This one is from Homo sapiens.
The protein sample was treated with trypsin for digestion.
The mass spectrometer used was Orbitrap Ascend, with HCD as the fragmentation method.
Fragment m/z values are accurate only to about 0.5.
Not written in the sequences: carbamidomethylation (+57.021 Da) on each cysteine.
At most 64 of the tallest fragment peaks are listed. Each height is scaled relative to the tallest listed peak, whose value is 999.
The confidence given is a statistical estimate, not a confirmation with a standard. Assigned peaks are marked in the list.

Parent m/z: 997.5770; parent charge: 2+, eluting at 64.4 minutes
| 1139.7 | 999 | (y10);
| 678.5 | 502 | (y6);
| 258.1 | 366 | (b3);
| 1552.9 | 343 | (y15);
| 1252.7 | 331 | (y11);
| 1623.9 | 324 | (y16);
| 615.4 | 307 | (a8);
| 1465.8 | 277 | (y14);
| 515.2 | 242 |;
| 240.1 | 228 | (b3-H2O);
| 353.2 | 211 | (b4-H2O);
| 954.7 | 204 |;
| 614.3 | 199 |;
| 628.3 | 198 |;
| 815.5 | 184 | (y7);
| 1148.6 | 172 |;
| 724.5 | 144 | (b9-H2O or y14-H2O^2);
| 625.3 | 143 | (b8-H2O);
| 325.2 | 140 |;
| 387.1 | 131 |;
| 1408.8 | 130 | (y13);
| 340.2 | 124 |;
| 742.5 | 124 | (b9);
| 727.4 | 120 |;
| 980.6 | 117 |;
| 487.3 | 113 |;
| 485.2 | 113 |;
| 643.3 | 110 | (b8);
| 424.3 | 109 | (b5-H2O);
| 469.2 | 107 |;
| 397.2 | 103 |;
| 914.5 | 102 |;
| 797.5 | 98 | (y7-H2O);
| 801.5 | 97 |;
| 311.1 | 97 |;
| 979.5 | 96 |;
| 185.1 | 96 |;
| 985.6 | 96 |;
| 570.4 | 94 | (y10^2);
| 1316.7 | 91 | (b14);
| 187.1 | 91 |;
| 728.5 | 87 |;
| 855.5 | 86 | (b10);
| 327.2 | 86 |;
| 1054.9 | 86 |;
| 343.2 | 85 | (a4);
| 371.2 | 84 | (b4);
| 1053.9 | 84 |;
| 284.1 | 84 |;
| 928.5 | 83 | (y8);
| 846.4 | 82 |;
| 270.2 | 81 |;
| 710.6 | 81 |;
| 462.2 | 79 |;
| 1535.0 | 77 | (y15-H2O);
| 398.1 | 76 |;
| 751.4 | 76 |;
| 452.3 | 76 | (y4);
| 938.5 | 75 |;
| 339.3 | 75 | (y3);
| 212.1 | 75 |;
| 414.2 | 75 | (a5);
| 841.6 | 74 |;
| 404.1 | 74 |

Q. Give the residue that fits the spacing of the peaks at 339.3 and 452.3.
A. A difference of 113.0 is observed; it matches leucine or isoleucine (L/I), residue mass 113.1.

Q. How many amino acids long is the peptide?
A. Length: 20 residues.

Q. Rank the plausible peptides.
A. GVTIASGGVLPNIHPELLAK[+8.0142] - secure

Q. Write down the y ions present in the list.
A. y3, y4, y6, y7, y8, y10, y11, y13, y14, y15 and y16.

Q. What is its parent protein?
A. Core histone macro-H2A.1 (MACROH2A1, O75367), residues 97 to 116.